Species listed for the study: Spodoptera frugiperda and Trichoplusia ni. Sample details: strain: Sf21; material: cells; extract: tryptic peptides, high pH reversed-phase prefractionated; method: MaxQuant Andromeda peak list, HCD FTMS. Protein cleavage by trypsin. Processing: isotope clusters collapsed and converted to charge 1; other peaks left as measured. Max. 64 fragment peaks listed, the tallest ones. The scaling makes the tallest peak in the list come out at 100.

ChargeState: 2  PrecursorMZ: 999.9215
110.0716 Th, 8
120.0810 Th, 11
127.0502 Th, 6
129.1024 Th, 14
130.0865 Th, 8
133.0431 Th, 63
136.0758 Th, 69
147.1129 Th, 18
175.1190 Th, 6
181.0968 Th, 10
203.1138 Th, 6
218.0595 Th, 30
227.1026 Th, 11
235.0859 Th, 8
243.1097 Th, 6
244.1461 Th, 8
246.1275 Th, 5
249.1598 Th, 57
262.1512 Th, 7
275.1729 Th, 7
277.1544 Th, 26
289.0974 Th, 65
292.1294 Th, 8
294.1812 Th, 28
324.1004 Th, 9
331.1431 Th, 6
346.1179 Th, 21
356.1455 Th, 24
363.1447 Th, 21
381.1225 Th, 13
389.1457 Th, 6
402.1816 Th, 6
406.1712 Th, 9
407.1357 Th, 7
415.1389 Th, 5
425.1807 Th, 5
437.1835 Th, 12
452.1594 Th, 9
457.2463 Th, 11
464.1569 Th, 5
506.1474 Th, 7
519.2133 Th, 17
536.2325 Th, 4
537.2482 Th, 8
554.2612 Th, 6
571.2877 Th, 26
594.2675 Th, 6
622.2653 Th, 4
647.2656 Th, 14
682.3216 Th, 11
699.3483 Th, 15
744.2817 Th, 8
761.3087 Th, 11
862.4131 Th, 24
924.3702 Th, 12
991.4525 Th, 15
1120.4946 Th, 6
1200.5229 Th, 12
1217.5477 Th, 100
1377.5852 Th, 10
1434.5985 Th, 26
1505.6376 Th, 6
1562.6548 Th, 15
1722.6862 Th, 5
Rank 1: LYC(cam)GAGC(cam)PEEYQNYFK, secure, 99%
Calculated monoisotopic mass: 1997.8288 Da
Bond coverage: 14 of 15
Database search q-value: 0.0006
Observed mass: 1997.828 Da
Order not shown by the fragments: L1-Y2
Peak identities: immonium F 120.08, y1-H2O 129.10, y1-NH3 130.09, immonium C(cam) 133.04, immonium Y 136.08, y1 147.11, internal C(cam)G 218.06, internal PE 227.10, internal QN 243.11, a2 249.16, b2 277.15, internal C(cam)GA 289.10, internal YQ 292.13, y2 294.18, internal YC(cam) 324.10, internal C(cam)GAG 346.12, internal PEE 356.15, internal YC(cam)G 381.12, internal YQN 406.17, internal NYF 425.18, b3 437.18, internal YC(cam)GA 452.16, y3 457.25, y4-NH3 554.26, y4 571.29, a6 594.27, b6 622.27, internal PEEYQ 647.27, y5-NH3 682.32, y5 699.35, internal PEEYQN 761.31, y6 862.41, y7 991.45, y8 1120.49, y9-NH3 1200.52, y9 1217.55, y10 1377.59, y11 1434.60, y12 1505.64, y13 1562.65, y14 1722.69